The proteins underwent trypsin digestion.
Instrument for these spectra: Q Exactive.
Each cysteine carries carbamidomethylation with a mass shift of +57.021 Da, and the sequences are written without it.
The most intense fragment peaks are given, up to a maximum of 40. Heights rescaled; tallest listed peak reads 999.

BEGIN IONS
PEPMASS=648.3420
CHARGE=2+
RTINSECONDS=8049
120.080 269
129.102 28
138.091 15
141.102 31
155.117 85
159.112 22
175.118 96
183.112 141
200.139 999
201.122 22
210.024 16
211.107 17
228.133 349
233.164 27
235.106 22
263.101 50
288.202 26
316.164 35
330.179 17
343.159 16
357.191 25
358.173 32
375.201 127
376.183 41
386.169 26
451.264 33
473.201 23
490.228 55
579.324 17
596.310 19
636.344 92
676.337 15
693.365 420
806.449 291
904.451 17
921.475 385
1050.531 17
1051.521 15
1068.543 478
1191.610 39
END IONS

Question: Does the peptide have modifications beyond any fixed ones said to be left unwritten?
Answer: No, nothing to report.

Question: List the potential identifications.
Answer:
1. NLFDLGGQYLR, 99%

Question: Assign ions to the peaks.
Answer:
200.139: a2
1068.543: y9
693.365: y6
921.475: y8
228.133: b2
806.449: y7
120.080: Imm-F
375.201: b3
175.118: y1
636.344: y5
490.228: b4
263.101: FD internal
376.183: LFD internal
451.264: y3
358.173: b3-NH3
288.202: y2
357.191: b3-H2O
473.201: b4-NH3
235.106: FD-CO internal
904.451: y8-NH3
579.324: y4
1050.531: y9-H2O
211.107: b2-NH3
343.159: DLGG internal
1051.521: y9-NH3
676.337: y6-NH3

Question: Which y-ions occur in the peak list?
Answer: y1, y2, y3, y4, y5, y6, y7, y8 and y9.

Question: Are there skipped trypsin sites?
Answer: None present.

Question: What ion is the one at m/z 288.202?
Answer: The ion y2 accounts for m/z 288.202: the last 2 residues (LR), charge 1+.

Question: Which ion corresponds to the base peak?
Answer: Ion a2 is the peak at m/z 200.139: the first 2 residues (NL), charge 1+, minus CO.